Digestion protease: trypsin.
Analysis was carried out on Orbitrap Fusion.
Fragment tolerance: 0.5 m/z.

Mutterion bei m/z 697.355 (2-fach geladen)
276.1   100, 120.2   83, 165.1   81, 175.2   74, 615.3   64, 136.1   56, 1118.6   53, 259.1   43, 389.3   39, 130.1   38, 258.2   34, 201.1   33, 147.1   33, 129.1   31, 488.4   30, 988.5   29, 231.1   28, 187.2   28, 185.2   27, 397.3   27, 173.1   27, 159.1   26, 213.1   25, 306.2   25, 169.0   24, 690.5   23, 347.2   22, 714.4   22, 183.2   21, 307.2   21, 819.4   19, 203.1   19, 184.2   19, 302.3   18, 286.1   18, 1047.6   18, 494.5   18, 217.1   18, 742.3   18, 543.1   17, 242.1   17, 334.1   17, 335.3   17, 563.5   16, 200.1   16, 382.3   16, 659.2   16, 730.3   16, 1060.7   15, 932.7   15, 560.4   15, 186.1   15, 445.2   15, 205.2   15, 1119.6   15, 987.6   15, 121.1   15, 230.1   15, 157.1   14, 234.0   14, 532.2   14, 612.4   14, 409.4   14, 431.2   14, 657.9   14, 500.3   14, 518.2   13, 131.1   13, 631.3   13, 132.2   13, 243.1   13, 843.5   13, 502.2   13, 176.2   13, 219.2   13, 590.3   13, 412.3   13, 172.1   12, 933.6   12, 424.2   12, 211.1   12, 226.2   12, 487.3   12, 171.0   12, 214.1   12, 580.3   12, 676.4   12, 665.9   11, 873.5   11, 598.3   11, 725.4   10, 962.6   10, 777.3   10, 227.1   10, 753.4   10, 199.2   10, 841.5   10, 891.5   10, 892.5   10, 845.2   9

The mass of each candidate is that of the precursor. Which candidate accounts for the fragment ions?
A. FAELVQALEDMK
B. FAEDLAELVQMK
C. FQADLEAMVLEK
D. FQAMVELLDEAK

FQADLEAMVLEK, candidate C. Matches among the b and y ions: 4 for A, 4 for B, 10 for C and 8 for D.

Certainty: 99%
Fragment ions:
mz,ion
129.1,y1-H2O
130.1,y1-NH3
147.1,y1
258.2,b2-H2O or y2-H2O
259.1,b2-NH3 or y2-NH3
276.1,b2 or y2
347.2,b3
389.3,y3
445.2,b4-NH3
488.4,y4
690.5,y6
819.4,y7
932.7,y8
1047.6,y9
1118.6,y10
1119.6,y10 13C